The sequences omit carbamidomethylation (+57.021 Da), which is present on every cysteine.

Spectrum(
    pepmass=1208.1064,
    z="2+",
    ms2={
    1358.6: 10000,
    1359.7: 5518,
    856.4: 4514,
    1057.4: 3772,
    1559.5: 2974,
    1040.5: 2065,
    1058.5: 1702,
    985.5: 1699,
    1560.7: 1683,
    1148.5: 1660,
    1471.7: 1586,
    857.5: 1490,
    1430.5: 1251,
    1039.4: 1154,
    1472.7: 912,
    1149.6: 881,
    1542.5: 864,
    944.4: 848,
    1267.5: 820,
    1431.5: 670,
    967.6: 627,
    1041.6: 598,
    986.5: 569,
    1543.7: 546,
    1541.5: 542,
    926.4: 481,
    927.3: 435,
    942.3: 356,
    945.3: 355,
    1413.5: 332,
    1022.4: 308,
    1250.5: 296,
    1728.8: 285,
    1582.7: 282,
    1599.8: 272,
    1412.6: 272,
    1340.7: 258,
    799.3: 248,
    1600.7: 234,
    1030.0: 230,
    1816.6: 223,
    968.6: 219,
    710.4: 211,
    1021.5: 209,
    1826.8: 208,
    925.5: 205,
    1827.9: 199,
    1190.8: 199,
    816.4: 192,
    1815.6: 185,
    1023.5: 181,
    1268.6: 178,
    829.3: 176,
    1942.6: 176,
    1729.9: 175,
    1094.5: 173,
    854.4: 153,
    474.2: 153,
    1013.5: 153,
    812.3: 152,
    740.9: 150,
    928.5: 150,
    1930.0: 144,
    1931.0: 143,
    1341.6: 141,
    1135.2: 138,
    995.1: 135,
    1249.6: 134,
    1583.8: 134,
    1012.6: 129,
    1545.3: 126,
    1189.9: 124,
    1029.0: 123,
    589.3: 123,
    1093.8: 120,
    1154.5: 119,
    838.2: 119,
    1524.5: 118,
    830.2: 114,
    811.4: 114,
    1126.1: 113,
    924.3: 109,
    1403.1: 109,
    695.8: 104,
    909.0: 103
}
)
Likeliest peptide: IDAWNSEQLPIYEPGLDEVVK
Confidence: 99%
PTMs: none
Mass error: -1.0 ppm
Share of listed intensity explained: 85%
Cleavages seen: 10 of 20
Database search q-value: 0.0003
Peak assignments:
| m/z | ion |
|---|---|
| 1358.6 | y12 |
| 1359.7 | y12 M+1 |
| 856.4 | y8 |
| 1057.4 | b9 |
| 1559.5 | b13 |
| 1040.5 | b9-NH3 |
| 985.5 | y9 |
| 1560.7 | b13 M+1 |
| 1148.5 | y10 |
| 1471.7 | y13 |
| 857.5 | y8 M+1 |
| 1430.5 | b12 |
| 1039.4 | b9-H2O |
| 1472.7 | y13 M+1 |
| 1149.6 | y10 M+1 |
| 1542.5 | b13-NH3 |
| 944.4 | b8 |
| 1267.5 | b11 |
| 1431.5 | b12 M+1 |
| 1041.6 | b9-NH3 M+1 |
| 986.5 | y9 M+1 |
| 1543.7 | b13-NH3 M+1 |
| 1541.5 | b13-H2O |
| 926.4 | b8-H2O |
| 945.3 | b8 M+1 |
| 1413.5 | b12-NH3 |
| 1250.5 | b11-NH3 |
| 1728.8 | y15 |
| 1582.7 | y14-NH3 |
| 1599.8 | y14 |
| 1412.6 | b12-H2O |
| 1340.7 | y12-H2O |
| 799.3 | b7-NH3 |
| 1600.7 | y14 M+1 |
| 1826.8 | b16 |
| 1827.9 | b16 M+1 |
| 1268.6 | b11 M+1 |
| 1729.9 | y15 M+1 |
| 474.2 | y4 |
| 1583.8 | y14-NH3 M+1 |
| 1154.5 | b10 |

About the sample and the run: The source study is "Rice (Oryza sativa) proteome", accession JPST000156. Organism of origin: Oryza sativa. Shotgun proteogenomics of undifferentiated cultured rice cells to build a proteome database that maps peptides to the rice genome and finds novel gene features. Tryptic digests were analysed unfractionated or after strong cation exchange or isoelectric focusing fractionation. Sample conditions: material: undifferentiated cultured cells; extract: tryptic digest. Protease: trypsin. What were the spectra measured on? LTQ Orbitrap. Expect fragment mass errors of up to 0.5 m/z.